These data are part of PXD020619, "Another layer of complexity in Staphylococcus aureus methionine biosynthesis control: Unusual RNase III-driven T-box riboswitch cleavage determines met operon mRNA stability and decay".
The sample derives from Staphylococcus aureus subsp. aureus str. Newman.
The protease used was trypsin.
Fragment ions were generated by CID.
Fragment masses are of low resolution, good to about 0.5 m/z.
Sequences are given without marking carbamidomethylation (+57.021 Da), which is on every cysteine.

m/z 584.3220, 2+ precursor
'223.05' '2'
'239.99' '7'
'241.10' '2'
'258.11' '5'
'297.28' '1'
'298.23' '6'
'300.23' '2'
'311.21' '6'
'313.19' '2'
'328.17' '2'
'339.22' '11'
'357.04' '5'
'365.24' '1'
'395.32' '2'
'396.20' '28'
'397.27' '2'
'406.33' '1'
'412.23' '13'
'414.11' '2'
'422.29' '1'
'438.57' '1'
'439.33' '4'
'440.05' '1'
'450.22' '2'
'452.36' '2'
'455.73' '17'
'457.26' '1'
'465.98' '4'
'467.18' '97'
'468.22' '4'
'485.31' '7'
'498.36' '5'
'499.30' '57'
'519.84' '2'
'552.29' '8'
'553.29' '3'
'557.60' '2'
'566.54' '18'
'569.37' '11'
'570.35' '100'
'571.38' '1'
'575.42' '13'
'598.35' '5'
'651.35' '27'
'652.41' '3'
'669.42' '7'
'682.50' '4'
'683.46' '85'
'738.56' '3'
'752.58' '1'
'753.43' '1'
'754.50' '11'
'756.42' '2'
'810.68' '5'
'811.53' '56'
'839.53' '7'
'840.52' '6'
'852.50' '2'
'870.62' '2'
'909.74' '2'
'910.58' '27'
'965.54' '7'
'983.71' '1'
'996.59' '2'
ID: EQVGALASNIR[Label:13C(6)15N(4)], 0.99
Mods: a heavy SILAC label on R11; Error: +1.0 ppm; Share of listed intensity explained: 81%; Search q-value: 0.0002; From protein: Large ribosomal subunit protein uL6 (rplF, A6QJ77); Residues: 139-149; Species: Staphylococcus aureus
What each peak is: 570.35 [y5] | 467.18 [b5-H2O] | 683.46 [y6] | 499.30 [y4] | 811.53 [y8] | 396.20 [b4-H2O] | 910.58 [y9] | 651.35 [b7-H2O] | 455.73 [y9++] | 575.42 [p-H2O++] | 412.23 [y3] | 754.50 [y7] | 339.22 [b3-H2O] | 552.29 [y5-H2O] | 485.31 [b5] | 669.42 [b7] | 965.54 [b10-H2O] | 298.23 [y2] | 258.11 [b2] | 598.35 [b6] | 738.56 [b8-H2O] | 756.42 [b8] | 870.62 [b9] | 571.38 [y5 13C]